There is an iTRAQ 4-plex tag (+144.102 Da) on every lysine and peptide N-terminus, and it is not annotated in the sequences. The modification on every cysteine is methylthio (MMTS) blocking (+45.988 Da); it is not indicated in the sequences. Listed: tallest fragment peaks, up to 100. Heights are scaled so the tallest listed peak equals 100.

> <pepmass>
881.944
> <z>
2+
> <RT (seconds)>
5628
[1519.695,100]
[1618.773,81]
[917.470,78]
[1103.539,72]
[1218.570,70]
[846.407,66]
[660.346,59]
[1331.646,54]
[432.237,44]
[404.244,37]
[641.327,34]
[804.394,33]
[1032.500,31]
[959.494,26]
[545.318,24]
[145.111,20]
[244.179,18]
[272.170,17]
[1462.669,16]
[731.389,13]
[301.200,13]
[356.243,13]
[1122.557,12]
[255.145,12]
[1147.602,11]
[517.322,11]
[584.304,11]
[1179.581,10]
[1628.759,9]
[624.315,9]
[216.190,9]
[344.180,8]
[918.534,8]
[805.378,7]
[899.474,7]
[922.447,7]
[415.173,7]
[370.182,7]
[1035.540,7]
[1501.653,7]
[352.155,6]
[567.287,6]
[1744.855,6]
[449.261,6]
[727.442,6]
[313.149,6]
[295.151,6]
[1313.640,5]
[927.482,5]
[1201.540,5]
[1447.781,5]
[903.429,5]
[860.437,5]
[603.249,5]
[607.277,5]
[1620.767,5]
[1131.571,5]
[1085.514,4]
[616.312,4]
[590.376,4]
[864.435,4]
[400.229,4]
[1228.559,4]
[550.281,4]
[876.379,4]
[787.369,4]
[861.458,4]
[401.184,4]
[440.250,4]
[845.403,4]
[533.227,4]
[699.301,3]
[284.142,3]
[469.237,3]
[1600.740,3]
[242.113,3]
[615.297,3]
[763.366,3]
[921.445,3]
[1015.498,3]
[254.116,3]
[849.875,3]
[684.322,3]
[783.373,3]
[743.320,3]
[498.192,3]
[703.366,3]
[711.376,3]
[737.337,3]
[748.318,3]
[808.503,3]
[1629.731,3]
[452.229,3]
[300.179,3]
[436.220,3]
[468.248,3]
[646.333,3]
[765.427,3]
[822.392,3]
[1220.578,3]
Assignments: internal GPS = 242.11, b(1) = 244.18, y(2)-NH3 = 255.15, y(2) = 272.17, b(2) = 301.20, internal PSQ = 313.15, y(3) = 400.23, a(3) = 404.24, b(3) = 432.24, a(4) = 517.32, b(4) = 545.32, y(5)-NH3 = 567.29, y(5) = 584.30, y(6)-NH3 = 624.32, y(6) = 641.33, b(5) = 660.35, b(6) = 731.39, y(7)-NH3 = 787.37, y(7) = 804.39, b(7) = 846.41, y(8)-H2O = 899.47, y(8) = 917.47, b(8) = 959.49, y(9) = 1032.50, y(10)-H2O = 1085.51, y(10) = 1103.54, b(9) = 1122.56, b(10) = 1179.58, y(11)-NH3 = 1201.54, y(11) = 1218.57, y(12)-H2O = 1313.64, y(12) = 1331.65, y(13) = 1462.67, y(14) = 1519.70
ID: VGMLDADIYGPSQPR - very high
Mods: only the fixed ones; Calculated monoisotopic mass: 1761.8842 Da; Matched intensity: 70%; Measured neutral mass: 1761.873 Da

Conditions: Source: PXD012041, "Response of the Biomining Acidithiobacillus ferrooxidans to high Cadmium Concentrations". Origin (species): Acidithiobacillus ferrooxidans ATCC 53993. Sample details: strain: ATCC 53993; material: cells; itraq mix: control (114), adapted to 100 mM CdSO4 (115), 60 min shock in 75 mM CdSO4 (116). The digest was prepared with trypsin. Which instrument? TripleTOF 5600.